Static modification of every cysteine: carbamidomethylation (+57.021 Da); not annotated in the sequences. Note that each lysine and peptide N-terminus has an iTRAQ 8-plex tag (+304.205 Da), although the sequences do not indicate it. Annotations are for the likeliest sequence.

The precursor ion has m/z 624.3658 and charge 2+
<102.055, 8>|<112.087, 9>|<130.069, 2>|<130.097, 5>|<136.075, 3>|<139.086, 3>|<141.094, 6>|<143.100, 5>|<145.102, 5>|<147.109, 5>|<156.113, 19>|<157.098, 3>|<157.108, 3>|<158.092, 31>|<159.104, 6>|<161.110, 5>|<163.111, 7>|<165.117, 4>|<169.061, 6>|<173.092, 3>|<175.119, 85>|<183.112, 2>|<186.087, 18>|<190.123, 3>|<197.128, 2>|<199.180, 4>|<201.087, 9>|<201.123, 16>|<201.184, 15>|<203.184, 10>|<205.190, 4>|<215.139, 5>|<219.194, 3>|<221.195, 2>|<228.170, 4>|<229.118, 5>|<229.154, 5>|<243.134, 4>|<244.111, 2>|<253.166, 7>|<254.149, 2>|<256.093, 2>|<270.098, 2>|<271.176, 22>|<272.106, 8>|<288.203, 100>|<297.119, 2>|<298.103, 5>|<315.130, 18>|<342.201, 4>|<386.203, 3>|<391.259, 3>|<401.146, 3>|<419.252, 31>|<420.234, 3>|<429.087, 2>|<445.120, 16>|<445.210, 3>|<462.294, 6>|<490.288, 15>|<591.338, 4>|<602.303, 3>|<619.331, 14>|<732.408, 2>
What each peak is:
175.119 → y1 +R
288.203 → y2 +L
419.252 → b1 +N
490.288 → b2 +A
619.331 → b3 +E
732.408 → b4 +L
157.108 → y1-H2O
158.092 → y1-NH3
271.176 → y2-NH3
386.203 → y3-NH3
602.303 → b3-NH3
391.259 → a1
462.294 → a2
591.338 → a3
173.092 → AE-CO internal
201.087 → AE internal
201.123 → ID-CO internal
215.139 → EL-CO internal
229.118 → ID internal
243.134 → EL internal
342.201 → LID internal
102.055 → Imm-E
112.087 → Imm-R-NH3
Suggested sequence: NAELIDLR (99%)
Formula: C47[13C]7H94N15[15N]O17 | Calculated monoisotopic mass: 1246.7188 Da | Error: -1.4 ppm | Bond coverage: 6 of 7 | Source protein: A-kinase anchoring protein 9 (Akap9, A0A0G2K548) | Order not shown by the fragments: I5-D6

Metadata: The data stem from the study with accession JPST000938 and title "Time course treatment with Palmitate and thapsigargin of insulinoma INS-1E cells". Taxonomy: Rattus rattus. Sample conditions: material: INS-1E insulinoma cells; strain: INS-1E. Protease used: trypsin. Instrument: LTQ Orbitrap Velos, HCD.